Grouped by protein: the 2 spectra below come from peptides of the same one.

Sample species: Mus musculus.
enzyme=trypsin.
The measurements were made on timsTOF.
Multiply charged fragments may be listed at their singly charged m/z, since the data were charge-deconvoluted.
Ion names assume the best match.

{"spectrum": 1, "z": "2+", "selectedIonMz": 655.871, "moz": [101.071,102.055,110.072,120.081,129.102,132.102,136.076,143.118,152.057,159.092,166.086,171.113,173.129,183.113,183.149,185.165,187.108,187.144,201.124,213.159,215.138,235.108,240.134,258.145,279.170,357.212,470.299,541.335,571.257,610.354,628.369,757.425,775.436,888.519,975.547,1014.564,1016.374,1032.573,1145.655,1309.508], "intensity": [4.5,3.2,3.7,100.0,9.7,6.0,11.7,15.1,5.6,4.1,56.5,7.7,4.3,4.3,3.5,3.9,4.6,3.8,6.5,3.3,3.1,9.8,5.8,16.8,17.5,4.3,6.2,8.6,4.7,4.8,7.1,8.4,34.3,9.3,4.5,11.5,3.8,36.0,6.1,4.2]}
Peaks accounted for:
102.055  imm. E
120.081  imm. F
143.118  internal GL-28
166.086  y_1
171.113  internal GL
173.129  internal IS-28
183.113  internal IS-18
185.165  internal VL-28
201.124  internal IS
213.159  internal VL
235.108  internal SF
240.134  b_2-18
258.145  b_2
279.170  y_2
357.212  b_3
470.299  b_4
541.335  b_5
610.354  b_6-18
628.369  b_6
757.425  b_7-18
775.436  b_7
888.519  b_8
975.547  b_9
1014.564  b_10-18
1032.573  b_10
1145.655  b_11
Plausible peptides:
1. KEVLASFISGLF [near certain]

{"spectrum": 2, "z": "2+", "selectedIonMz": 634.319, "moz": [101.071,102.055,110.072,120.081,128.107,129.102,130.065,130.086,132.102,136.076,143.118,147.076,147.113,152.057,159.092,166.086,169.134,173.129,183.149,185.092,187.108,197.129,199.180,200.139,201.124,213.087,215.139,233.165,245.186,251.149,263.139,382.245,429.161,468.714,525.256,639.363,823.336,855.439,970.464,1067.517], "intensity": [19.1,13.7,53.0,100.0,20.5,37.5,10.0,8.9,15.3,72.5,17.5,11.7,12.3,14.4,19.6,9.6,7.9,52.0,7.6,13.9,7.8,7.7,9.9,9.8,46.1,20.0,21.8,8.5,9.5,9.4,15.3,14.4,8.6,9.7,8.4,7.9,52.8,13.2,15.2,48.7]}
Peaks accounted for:
110.072  imm. H
132.102  y_1
159.092  imm. W
173.129  a_2
201.124  b_2
245.186  y_2
382.245  y_3
429.161  internal PDTD
525.256  y_9-18^2
639.363  y_5
855.439  y_7
970.464  y_8
1067.517  y_9
Plausible peptides:
1. VTPDTDWAHLL [near certain]

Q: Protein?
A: ATP-citrate synthase (Acly, Q91V92).

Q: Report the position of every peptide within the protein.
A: VTPDTDWAHLL (34-44), KEVLASFISGLF (178-189).

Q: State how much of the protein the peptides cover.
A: Of 1091 residues, they cover 23 (2%).